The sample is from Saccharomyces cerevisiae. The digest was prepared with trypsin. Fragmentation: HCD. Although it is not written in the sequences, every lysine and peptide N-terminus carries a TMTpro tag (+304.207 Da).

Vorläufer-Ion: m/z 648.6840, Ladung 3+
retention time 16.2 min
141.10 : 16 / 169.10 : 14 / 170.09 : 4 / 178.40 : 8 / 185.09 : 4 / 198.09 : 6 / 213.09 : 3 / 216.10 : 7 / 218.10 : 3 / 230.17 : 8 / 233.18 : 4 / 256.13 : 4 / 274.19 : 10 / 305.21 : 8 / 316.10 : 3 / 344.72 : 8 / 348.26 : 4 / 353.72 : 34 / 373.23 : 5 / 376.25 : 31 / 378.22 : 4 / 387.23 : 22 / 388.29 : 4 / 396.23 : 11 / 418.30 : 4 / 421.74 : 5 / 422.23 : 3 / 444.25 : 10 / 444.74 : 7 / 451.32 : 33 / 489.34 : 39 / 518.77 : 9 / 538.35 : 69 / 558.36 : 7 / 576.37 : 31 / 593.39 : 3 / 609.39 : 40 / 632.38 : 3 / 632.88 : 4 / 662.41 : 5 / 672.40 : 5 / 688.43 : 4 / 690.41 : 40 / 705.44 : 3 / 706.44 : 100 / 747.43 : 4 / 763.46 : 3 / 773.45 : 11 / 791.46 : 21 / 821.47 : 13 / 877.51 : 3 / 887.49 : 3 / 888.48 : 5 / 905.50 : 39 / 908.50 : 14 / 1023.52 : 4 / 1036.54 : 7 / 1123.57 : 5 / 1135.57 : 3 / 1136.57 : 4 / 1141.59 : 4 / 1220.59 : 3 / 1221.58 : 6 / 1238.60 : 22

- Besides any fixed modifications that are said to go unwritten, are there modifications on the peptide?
  No reportable modification.

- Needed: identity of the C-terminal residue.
  K, lysine.

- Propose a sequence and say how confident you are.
  ALSNTNMSDPASK
Confidence: 0.99
Other candidates: -

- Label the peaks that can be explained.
  451.32: y1, 538.35: y2, 609.39: y3, 706.44: y4, 353.72: y4^2, 821.47: y5, 908.50: y6, 376.25: b1, 489.34: b2, 576.37: b3, 690.41: b4, 791.46: b5, 905.50: b6, 1036.54: b7, 1123.57: b8, 1238.60: b9, 688.43: y4-H2O, 344.72: y4-H2O^2, 1135.57: y8-H2O, 558.36: b3-H2O, 672.40: b4-H2O, 773.45: b5-H2O, 887.49: b6-H2O, 888.48: b6-NH3, 1220.59: b9-H2O, 1221.58: b9-NH3, 348.26: a1, 662.41: a4, 763.46: a5, 877.51: a6, 141.10: int(PA-CO), 169.10: int(PA), 185.09: int(DP-CO), 198.09: int(NT-H2O), 213.09: int(DP), 216.10: int(NT), 256.13: int(PAS), 305.21: whole tag, 1136.57: y8-H2O M+1

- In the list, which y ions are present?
  y1, y2, y3, y4, y5 and y6.